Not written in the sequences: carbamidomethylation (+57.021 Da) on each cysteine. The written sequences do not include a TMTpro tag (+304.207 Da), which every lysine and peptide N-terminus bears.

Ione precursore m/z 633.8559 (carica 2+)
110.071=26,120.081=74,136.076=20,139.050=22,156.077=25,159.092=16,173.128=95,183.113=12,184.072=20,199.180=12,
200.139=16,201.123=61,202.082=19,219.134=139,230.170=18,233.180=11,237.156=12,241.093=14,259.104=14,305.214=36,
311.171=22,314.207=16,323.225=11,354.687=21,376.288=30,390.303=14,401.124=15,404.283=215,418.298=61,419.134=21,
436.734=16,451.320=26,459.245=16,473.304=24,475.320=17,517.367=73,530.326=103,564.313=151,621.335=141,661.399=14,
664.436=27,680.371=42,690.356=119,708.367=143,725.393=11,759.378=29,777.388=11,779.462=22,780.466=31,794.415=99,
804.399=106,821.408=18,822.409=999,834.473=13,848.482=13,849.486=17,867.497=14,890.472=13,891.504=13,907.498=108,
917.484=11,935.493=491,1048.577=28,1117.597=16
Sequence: VCGSNLLSI
Confidence: 0.99
Molecular formula: C48[13C]7H96N12[15N]2O17S; Theoretical neutral mass: 1265.6974 Da; Precursor mass error: -0.1 ppm; Backbone bonds with an ion: 7 of 8; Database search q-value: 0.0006; Observed mass: 1265.697 Da; Cleavage: one end was not made by the enzyme; Stretches of unproven order: S8-I9
Assignments:
110.071=26 [unknown],120.081=74 [unknown],136.076=20 [unknown],139.050=22 [unknown],156.077=25 [unknown],159.092=16 [unknown],173.128=95 [unknown],183.113=12 [unknown],184.072=20 [internal SN-H2O],199.180=12 [unknown],
200.139=16 [unknown],201.123=61 [y2-H2O],202.082=19 [internal SN],219.134=139 [y2],230.170=18 [unknown],233.180=11 [unknown],237.156=12 [unknown],241.093=14 [internal GSN-H2O],259.104=14 [internal GSN],305.214=36 [intact tag],
311.171=22 [unknown],314.207=16 [y3-H2O],323.225=11 [unknown],354.687=21 [unknown],376.288=30 [a1],390.303=14 [unknown],401.124=15 [unknown],404.283=215 [b1],418.298=61 [unknown],419.134=21 [internal CGSN],
436.734=16 [unknown],451.320=26 [unknown],459.245=16 [unknown],473.304=24 [unknown],475.320=17 [unknown],517.367=73 [unknown],530.326=103 [unknown],564.313=151 [b2],621.335=141 [b3],661.399=14 [unknown],
664.436=27 [unknown],680.371=42 [a4],690.356=119 [b4-H2O],708.367=143 [b4],725.393=11 [unknown],759.378=29 [unknown],777.388=11 [unknown],779.462=22 [unknown],780.466=31 [unknown],794.415=99 [a5],
804.399=106 [b5-H2O],821.408=18 [unknown],822.409=999 [b5],834.473=13 [unknown],848.482=13 [unknown],849.486=17 [unknown],867.497=14 [unknown],890.472=13 [unknown],891.504=13 [unknown],907.498=108 [a6],
917.484=11 [b6-H2O],935.493=491 [b6],1048.577=28 [b7],1117.597=16 [b8-H2O]

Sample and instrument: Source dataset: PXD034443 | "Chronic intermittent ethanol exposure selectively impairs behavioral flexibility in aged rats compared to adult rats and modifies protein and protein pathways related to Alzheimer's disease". Sample origin: Rattus norvegicus. Recorded for this sample: material: hippocampus; time: young adult (8 weeks old at start); tmt mix: ethanol gavage and water gavage rats; fraction: 8. Protein digestion was performed with trypsin. Spectrometer: Q Exactive HF.